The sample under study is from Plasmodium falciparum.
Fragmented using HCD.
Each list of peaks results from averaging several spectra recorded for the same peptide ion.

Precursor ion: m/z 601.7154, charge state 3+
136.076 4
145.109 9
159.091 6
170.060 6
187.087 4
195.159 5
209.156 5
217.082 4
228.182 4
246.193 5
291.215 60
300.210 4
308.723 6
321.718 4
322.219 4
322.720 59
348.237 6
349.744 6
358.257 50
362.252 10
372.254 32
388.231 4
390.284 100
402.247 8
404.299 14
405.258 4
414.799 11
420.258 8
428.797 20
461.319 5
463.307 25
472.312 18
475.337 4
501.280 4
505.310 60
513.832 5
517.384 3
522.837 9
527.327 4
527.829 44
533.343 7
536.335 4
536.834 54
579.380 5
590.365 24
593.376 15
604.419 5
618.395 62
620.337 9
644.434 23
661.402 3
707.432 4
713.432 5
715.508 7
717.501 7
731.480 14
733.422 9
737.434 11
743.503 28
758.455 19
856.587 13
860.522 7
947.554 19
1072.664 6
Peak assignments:
mz,ion
291.215,y1 +K(itraq4)
390.284,y2 +V
505.310,y3 +D
618.395,y4 +I
731.480,y5 +I
860.522,y6 +E
947.554,y7 +S
209.156,b1++ +(itraq4)-K(itraq4)
644.434,b3 +LN
322.720,b3++
743.503,b4 +V
372.254,b4++
856.587,b5 +I
428.797,b5++
472.312,b6++ +S
1072.664,b7 +E
536.834,b7++
593.376,b8++ +I
707.432,b10++ +ID
463.307,b6-H2O++
527.829,b7-H2O++
715.508,a4
217.082,int(SE)
145.109,cleaved tag
Call: (itraq4)-K(itraq4)LNVISEIIDVK(itraq4) [0.99]
Formula: C74[13C]9H147N18[15N]3O22 | Explained intensity: 69% | Residues the ladder does not order: L2-N3